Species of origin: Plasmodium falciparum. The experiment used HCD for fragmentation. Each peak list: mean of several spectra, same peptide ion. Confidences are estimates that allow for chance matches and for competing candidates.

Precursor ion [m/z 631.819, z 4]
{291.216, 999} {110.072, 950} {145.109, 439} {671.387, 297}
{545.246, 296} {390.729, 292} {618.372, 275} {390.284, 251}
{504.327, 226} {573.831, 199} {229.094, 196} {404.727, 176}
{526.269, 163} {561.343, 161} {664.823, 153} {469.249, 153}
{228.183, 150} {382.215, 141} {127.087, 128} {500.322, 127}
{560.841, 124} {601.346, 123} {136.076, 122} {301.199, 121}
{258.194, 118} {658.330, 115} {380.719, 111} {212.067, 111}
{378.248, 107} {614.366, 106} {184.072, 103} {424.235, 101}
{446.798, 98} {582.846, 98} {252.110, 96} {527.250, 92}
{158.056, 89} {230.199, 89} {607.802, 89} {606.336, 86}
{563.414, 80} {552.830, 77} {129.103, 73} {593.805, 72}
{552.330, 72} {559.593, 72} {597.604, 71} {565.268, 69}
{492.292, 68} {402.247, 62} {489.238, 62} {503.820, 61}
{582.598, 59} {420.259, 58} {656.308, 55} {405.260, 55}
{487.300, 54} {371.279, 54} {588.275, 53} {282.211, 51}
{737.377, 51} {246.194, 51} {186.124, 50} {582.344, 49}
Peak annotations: 110.072 = immonium H | 136.076 = immonium Y | 145.109 = tag ion | 229.094 = int NN | 230.199 = a1 | 252.110 = int NH | 258.194 = b1 | 291.216 = y1 | 371.279 = b2 | 390.284 = y2 | 404.727 = b6²⁺ | 469.249 = b7²⁺ | 487.300 = y3-NH3 | 489.238 = b11³⁺ | 500.322 = b3 | 504.327 = y3 | 526.269 = b8²⁺ | 527.250 = b12³⁺ | 565.268 = b13³⁺ | 601.346 = y4-NH3 | 607.802 = b9²⁺ | 614.366 = b4 | 618.372 = y4 | 656.308 = b10-NH3²⁺ | 664.823 = b10²⁺ | 671.387 = b5 | 737.377 = y11²⁺
Peptide candidates:
1) (itraq4)-ILENGHENYNHNNNVNNVK(itraq4) (99%)
Chemical formula: C101[13C]6H166N34[15N]2O35; Explained intensity: 60%; Bonds covered: 17 of 18; Stretches of unproven order: N14-V15